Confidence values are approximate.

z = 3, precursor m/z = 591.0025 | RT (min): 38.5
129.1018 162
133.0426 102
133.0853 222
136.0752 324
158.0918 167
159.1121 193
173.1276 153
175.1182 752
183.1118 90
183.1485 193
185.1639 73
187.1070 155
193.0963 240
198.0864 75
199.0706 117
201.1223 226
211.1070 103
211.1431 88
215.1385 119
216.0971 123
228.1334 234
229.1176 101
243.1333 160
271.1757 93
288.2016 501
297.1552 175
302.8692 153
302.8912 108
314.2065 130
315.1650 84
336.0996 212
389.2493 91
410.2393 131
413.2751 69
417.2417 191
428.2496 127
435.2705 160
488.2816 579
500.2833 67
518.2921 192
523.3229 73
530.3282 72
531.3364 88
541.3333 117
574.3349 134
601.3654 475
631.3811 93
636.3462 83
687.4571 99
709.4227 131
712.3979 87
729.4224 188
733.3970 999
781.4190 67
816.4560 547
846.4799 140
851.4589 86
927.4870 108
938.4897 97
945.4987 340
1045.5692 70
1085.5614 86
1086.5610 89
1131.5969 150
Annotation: y1-NH3 at 158.0918 | internal VS-CO at 159.1121 | internal SL-CO at 173.1276 | y1 at 175.1182 | internal SL-H2O at 183.1118 | internal VS at 187.1070 | internal QS-H2O at 198.0864 | internal SL at 201.1223 | b2-NH3 at 211.1070 | internal EI-CO at 215.1385 | internal QS at 216.0971 | b2 at 228.1334 | internal VE at 229.1176 | internal EI at 243.1333 | y2-NH3 at 271.1757 | y2 at 288.2016 | b3-H2O at 297.1552 | internal SLI at 314.2065 | b3 at 315.1650 | b4-H2O at 410.2393 | internal SLIV at 413.2751 | y3 at 417.2417 | b4 at 428.2496 | y4 at 488.2816 | b5-H2O at 523.3229 | b5 at 541.3333 | y5 at 601.3654 | b7-H2O at 709.4227 | y6-NH3 at 712.3979 | y6 at 729.4224 | y7 at 816.4560 | y8-H2O at 927.4870 | y8 at 945.4987 | y10 at 1131.5969
Top hit: VQSLIVSVESQLAEIR (near certain)
Mods: none | Explained intensity: 60% | Cleavages seen: 13 of 15 | Peptide ends: one end was not made by the enzyme

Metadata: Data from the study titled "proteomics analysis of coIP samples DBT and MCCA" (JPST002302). The origin of the sample is Mus musculus. Experimental condition: genotype: wild type; treatment: anti-MCCA antibody pull-down. The protease used was trypsin. Precursors were fragmented using HCD; instrument: Q Exactive.